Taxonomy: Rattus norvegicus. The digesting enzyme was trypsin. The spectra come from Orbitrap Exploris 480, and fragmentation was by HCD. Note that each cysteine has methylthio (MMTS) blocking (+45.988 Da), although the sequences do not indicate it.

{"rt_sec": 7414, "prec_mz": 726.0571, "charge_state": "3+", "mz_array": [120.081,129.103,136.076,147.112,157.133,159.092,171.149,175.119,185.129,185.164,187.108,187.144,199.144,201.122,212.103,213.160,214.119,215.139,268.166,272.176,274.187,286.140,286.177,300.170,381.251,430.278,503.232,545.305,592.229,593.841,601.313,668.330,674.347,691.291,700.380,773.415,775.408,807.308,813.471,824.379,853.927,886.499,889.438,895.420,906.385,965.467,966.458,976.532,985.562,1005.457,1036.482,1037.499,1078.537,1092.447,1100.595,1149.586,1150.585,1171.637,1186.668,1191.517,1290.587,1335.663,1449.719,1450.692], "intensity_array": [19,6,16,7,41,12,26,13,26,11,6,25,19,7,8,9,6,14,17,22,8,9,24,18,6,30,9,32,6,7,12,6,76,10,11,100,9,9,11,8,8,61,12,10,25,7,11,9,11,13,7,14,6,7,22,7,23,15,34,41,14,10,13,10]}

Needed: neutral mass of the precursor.
Subtract 1.00728 from the m/z and multiply the result by 3: 2175.149 Da.

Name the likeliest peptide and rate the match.
AITIASAVNCPLYIVHVMSK (90%)

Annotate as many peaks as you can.
129.103 = y1-H2O, 136.076 = Y immonium, 147.112 = y1, 157.133 = a2, 185.129 = b2, 268.166 = b3-H2O, 286.177 = b3, 381.251 = b4-H2O, 545.305 = y9^2, 593.841 = y10^2, 601.313 = y5, 668.330 = y11^2, 700.380 = y6, 813.471 = y7, 853.927 = y15^2, 889.438 = y16^2, 976.532 = y8, 1186.668 = y10, 1335.663 = y11, 1449.719 = y12

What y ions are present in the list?
y1, y5, y6, y7, y8, y9, y10, y11, y12, y15 and y16.

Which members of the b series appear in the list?
b2 and b3.